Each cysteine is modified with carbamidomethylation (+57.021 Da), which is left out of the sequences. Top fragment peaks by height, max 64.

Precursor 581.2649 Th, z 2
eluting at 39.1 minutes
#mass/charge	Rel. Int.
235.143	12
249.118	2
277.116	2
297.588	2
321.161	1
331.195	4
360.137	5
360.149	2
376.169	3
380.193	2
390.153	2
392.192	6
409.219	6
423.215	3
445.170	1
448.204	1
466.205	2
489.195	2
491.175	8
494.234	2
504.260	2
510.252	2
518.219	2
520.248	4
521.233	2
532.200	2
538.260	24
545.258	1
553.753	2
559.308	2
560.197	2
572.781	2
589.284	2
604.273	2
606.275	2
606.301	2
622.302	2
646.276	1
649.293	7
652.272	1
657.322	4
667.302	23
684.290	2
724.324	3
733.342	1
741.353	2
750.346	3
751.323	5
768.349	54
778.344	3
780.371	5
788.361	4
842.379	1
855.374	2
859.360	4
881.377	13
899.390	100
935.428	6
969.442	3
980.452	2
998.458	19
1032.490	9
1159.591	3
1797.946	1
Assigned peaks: 409.22 is y3, 538.26 is y4, 667.30 is y5, 768.35 is y6, 899.39 is y7, 998.46 is y8, 392.19 is y3-NH3, 520.25 is y4-H2O, 521.23 is y4-NH3, 649.29 is y5-H2O, 750.35 is y6-H2O, 751.32 is y6-NH3, 881.38 is y7-H2O, 980.45 is y8-H2O, 376.17 is b3-H2O, 235.14 is a2, 277.12 is internal-EF, 360.14 is internal-TEE, 491.18 is internal-MTEE
Peptide call: YVMTEEFSR [firm]
PTMs: none | Bonds covered: 6 of 8 | Measured neutral mass: 1160.515 Da | Order taken from the database: F7-R9
Further peaks fit a co-eluting peptide: KPFMFEYAK/2 at m/z 580.79, with 504.26 is b4, 510.25 is y4, 657.32 is y5, 780.37 is b6, 788.36 is y6, 935.43 is y7

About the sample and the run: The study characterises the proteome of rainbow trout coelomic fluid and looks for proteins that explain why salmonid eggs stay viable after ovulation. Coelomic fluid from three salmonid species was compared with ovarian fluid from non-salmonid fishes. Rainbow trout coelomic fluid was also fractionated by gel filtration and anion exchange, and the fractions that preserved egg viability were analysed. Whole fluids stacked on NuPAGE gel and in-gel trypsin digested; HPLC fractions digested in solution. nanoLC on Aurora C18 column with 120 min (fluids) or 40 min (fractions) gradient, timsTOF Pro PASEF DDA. Proteins were cut into peptides with trypsin. Instrument | timsTOF Pro.